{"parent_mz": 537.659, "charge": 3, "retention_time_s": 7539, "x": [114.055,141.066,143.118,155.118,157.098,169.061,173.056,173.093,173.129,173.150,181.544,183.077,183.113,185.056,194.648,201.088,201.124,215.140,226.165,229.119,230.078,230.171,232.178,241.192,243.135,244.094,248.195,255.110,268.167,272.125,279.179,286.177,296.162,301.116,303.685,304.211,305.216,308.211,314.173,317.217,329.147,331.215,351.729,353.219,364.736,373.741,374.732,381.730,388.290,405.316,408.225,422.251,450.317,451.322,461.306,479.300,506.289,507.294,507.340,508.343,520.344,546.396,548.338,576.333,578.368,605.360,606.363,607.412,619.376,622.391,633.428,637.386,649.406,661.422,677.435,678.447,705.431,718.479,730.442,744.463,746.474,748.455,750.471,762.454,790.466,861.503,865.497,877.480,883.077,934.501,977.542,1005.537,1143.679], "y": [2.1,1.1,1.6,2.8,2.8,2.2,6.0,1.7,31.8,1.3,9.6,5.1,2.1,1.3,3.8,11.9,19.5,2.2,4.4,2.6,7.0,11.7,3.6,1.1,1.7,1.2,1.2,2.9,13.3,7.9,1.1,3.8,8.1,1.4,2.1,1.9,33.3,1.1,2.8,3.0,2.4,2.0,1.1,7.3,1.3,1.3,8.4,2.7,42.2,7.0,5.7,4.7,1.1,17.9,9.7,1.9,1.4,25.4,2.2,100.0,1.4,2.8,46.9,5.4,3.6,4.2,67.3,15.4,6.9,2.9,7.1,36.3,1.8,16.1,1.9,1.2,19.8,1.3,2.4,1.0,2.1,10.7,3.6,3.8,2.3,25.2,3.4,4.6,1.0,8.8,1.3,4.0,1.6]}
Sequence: (+42.01)-ASLK(+304.21)DLEGK(+304.21)
Probability: 99%
Mods: acetylation on the N-terminus, a TMTpro tag on K4 and a TMTpro tag on K9
Molecular formula: C59[13C]14H125N13[15N]4O22
Bond coverage: 8 of 8
Protein: Fatty acid-binding protein 5 (Fabp5, Q05816)
Taxon: Mus musculus
Stretches of unproven order: none
Fragment matches:
114.055	b1
173.093	a2
183.077	b2-H2O
201.088	b2
226.165	y1(2+)
286.177	a3
296.162	b3-H2O
305.216	tag ion
314.173	b3
364.736	b4-H2O(2+)
373.741	b4(2+)
422.251	b5-H2O(2+)
451.322	y1
508.343	y2
619.376	y3-H2O
633.428	internal SLK(+304.21)
637.386	y3
649.406	y6(2+)
661.422	internal LK(+304.21)D
718.479	a4
746.474	b4
748.455	internal SLK(+304.21)D
750.471	y4
790.466	internal K(+304.21)DLE
861.503	b5
865.497	y5
Probable co-eluting peptide: (+304.21)-CVVVGDGAVGK(+304.21)/3 at m/z 537.98, with b2 507.294, b3 606.363, y3 607.412, y4 678.447, b4 705.431, b5 762.454, b6 877.480, b7 934.501, b8 1005.537

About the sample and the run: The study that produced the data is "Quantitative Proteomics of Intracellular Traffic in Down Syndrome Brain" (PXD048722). Sample: Mus musculus. The sample: strain: Ts65Dn x B6C3F1 offspring; material: cerebral cortex synaptic fraction; extract: Triton-insoluble synaptic fraction. Digestion protease: trypsin. For these measurements the instrument was Orbitrap Fusion.